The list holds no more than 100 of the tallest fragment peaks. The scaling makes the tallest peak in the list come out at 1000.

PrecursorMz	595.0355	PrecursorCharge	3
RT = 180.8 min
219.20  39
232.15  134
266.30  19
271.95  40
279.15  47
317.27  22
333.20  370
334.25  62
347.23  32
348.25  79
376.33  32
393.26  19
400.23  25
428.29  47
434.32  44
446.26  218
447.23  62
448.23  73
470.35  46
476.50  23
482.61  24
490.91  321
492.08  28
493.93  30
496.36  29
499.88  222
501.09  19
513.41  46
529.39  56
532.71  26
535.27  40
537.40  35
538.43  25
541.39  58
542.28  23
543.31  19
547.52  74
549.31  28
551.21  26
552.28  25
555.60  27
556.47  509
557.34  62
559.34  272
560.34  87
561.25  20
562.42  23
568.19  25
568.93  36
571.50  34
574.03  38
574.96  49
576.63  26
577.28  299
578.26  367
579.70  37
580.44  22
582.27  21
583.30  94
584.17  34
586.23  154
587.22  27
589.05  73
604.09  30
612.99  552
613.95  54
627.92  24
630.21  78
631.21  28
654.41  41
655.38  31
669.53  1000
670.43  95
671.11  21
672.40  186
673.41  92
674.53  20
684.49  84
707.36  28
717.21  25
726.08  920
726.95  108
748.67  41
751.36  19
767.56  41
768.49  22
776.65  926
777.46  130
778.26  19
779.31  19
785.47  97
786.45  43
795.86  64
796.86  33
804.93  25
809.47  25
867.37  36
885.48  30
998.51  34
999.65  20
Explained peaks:
- b11^2+, 669.53
- b13^2+, 776.65
- b12^2+, 726.08
- b10^2+, 612.99
- b9^2+, 556.47
- y3, 333.20
- b8-H2O^2+, 490.91
- y11^2+, 577.28
- y5, 559.34
- b8^2+, 499.88
- y4, 446.26
- y6, 672.40
- y2, 232.15
- y7, 785.47
- y6 isotope, 673.41
- y5 isotope, 560.34
- y13^2+, 684.49
- y4 isotope, 447.23
- y4-H2O, 428.29
- y7 isotope, 786.45
- y6-H2O, 654.41
- b8, 998.51
- b7, 885.48
- y12^2+, 627.92
Likeliest peptide: (tmt)-AS(fo)ITPGTILIILTGR (0.85); alternatively other (0.15)
PTMs: a TMT 6/10/11-plex tag on the N-terminus and formylation on S2 | Molecular formula: C78[13C]4H144N19[15N]O23 | Intensity explained: 66% | Cleavages seen: 10 of 14 | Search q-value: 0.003 | Protein's organism: Homo sapiens | Neutral mass: 1782.085 Da | Order taken from the database: A1-S2, P5-T7, G14-R15

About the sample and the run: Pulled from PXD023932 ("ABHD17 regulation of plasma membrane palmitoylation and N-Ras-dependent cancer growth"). In terms of species, the sample is from Homo sapiens. Conditions of this sample: strain: OCI-AML3; material: cells. Proteolytic enzyme: trypsin. Frag. method: CID. Expect fragment mass errors of up to 0.5 m/z.